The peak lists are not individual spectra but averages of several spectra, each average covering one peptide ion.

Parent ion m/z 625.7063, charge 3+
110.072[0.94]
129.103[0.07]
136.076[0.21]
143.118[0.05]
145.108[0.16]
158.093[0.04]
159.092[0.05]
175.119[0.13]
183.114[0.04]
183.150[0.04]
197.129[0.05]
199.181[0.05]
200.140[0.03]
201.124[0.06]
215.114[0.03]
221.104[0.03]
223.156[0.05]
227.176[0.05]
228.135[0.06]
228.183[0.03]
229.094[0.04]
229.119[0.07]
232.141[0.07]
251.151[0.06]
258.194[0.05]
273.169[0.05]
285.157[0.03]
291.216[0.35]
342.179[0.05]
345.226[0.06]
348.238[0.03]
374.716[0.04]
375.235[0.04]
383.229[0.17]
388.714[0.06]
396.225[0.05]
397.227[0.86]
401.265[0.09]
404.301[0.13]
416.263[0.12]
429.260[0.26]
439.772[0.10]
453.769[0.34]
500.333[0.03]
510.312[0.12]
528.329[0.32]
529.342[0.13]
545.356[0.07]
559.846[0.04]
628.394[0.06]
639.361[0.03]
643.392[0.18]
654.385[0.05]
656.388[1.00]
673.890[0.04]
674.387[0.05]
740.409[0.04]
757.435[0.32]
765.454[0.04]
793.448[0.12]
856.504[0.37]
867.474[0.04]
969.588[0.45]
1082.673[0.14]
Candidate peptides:
- (itraq4)-QGVVQHLLVNNLAIGR (0.99)
Calculated monoisotopic mass: 1874.0972 Da; Intensity explained: 78%; Cleavages seen: 14 of 15
Ion assignments:
  175.119 y1
  232.141 y2
  345.226 y3
  416.263 y4
  643.392 y6
  757.435 y7
  856.504 y8
  969.588 y9
  1082.673 y10
  273.169 b1
  429.260 b3
  528.329 b4
  656.388 b5
  793.448 b6
  397.227 b6²⁺
  453.769 b7²⁺
  510.312 b8²⁺
  559.846 b9²⁺
  673.890 b11²⁺
  158.093 y1-NH3
  215.114 y2-NH3
  740.409 y7-NH3
  639.361 b5-NH3
  388.714 b6-NH3²⁺
  401.265 a3
  500.333 a4
  628.394 a5
  765.454 a6
  199.181 internal LL-CO
  200.140 internal VQ-CO
  223.156 internal HL-CO
  227.176 internal LL
  228.135 internal VQ
  229.094 internal NN
  251.151 internal HL
  342.179 internal NNL
  110.072 imm(H)
  145.108 cleaved tag
  674.387 b11²⁺ isotope

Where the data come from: The sample was sourced from Plasmodium falciparum. Fragmentation method: HCD.